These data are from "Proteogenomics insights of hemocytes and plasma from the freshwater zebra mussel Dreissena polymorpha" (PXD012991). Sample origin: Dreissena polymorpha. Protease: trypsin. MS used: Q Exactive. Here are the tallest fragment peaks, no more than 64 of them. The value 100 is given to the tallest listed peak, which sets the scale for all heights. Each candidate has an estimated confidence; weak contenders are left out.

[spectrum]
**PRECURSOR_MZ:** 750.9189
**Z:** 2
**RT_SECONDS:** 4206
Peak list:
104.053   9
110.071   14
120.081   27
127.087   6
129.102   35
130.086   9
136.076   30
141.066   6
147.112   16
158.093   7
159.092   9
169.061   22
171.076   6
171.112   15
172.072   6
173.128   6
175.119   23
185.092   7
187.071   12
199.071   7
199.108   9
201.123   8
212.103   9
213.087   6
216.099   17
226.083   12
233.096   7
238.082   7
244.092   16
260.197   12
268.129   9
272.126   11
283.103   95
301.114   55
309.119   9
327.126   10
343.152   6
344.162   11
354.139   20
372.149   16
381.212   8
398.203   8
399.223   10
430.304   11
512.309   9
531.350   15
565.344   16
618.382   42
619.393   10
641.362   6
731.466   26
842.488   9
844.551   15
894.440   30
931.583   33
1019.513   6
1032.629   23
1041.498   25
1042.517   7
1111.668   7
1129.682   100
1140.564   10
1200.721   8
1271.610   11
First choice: EGNAPTSLISTGLLK (0.99)
Mods: none; Elemental formula: C65H113N17O23; Theoretical neutral mass: 1499.8195 Da; From protein: GTPase-activating Rap/Ran-GAP domain-like protein 3 (DPMN_137012, A0A9D4JEC3); Taxon: Dreissena polymorpha
Annotated peaks: y1 +K = 147.112, y2 +L = 260.197, y4 +GL = 430.304, y5 +T = 531.350, y6 +S = 618.382, y7 +I = 731.466, y8 +L = 844.551, y9 +S = 931.583, y10 +T = 1032.629, y11 +P = 1129.682, y11^2+ = 565.344, y12 +A = 1200.721, b2 +EG = 187.071, b3 +N = 301.114, b4 +A = 372.149, y1-H2O = 129.102, y1-NH3 = 130.086, y11-H2O = 1111.668, b2-H2O = 169.061, b3-H2O = 283.103, b4-H2O = 354.139, internal GL = 171.112, internal GN = 172.072, internal SL-CO = 173.128, internal PT = 199.108, internal SL = 201.123, internal PTSL = 399.223, internal PTSLI = 512.309